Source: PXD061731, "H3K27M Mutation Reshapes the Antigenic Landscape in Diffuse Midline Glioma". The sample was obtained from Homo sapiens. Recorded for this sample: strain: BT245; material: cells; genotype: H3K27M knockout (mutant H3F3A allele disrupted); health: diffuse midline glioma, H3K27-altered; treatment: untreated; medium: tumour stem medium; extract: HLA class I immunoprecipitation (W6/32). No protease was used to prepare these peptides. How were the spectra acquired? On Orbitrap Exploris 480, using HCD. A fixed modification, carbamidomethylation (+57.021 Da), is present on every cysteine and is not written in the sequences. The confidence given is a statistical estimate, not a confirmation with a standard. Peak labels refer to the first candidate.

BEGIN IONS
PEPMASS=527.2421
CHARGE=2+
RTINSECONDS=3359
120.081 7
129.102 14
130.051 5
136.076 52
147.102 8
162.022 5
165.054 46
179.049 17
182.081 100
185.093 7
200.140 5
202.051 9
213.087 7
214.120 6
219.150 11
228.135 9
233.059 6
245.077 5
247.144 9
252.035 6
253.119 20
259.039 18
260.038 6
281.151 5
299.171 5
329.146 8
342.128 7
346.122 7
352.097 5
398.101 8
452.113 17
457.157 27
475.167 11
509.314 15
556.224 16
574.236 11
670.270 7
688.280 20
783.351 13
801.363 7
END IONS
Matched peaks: 182.081 y1 +Y, 253.119 y2 +A, 475.167 b4, 574.236 b5 +V, 688.280 b6 +N, 801.363 b7 +L, 213.087 b2-H2O, 342.128 b3-H2O, 457.157 b4-H2O, 556.224 b5-H2O, 670.270 b6-H2O, 783.351 b7-H2O, 200.140 internal NL-CO, 214.120 internal VN, 228.135 internal NL, 245.077 internal ED, 299.171 internal NLA, 329.146 internal DVN, 346.122 internal TED, 136.076 imm. Y
Assignment: ETEDVNLAY (confidence 99%)
Chemical formula: C45H68N10O19
Explained intensity: 60%
Backbone bonds with an ion: 5 of 8
Protein match: General transcription factor IIE subunit 1 (GTF2E1, P29083)
Location: 193-201
Organism: Homo sapiens
Order not fixed by the main ion series: E1-D4